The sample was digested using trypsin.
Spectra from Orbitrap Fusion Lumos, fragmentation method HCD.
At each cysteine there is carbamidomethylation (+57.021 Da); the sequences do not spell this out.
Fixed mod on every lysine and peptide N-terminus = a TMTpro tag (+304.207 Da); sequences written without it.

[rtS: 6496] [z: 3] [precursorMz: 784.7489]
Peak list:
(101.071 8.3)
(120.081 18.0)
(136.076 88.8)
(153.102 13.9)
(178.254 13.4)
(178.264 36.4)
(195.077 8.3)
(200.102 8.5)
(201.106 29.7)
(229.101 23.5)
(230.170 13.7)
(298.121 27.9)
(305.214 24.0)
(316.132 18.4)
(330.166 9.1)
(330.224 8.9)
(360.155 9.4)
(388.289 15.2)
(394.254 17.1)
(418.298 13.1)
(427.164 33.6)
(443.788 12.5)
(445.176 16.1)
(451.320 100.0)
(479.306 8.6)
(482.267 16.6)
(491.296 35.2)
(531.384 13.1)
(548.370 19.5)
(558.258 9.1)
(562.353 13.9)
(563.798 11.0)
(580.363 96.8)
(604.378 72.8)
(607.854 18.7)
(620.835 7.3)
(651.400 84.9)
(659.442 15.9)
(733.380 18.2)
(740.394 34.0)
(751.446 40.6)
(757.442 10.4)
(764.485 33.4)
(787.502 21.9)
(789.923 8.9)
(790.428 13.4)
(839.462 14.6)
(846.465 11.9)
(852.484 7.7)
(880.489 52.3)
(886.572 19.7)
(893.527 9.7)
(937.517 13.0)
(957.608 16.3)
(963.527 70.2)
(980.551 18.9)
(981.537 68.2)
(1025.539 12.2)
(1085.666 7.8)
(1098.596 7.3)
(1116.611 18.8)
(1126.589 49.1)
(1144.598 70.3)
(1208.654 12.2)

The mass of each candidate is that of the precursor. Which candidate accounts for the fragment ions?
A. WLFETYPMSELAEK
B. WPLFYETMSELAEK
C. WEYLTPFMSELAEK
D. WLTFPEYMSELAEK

Option: A; peptide: WLFETYPMSELAEK.

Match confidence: 0.90
Marked peaks:
120.08,F immonium
136.08,Y immonium
201.11,PM-CO internal
229.10,PM internal
298.12,PMS-H2O internal
305.21,whole tag
316.13,PMS internal
330.17,SEL internal
445.18,PMSE internal
451.32,y1
482.27,y6-NH3(2+)
491.30,b1
558.26,PMSEL internal
562.35,y2-H2O
580.36,y2
604.38,b2
651.40,y3
751.45,b3
764.49,y4
880.49,b4
893.53,y5
963.53,b5-H2O
980.55,y6
981.54,b5
1116.61,a6
1126.59,b6-H2O
1144.60,b6
1208.65,y8
Further peaks fit a co-eluting peptide: LIQQVAQEIWVCEK (3+, m/z 784.78): b2 531.38, b3 659.44, y3 740.39, b4 787.50, y4 839.46, b5 886.57, b6 957.61, y5 1025.54, b7 1085.67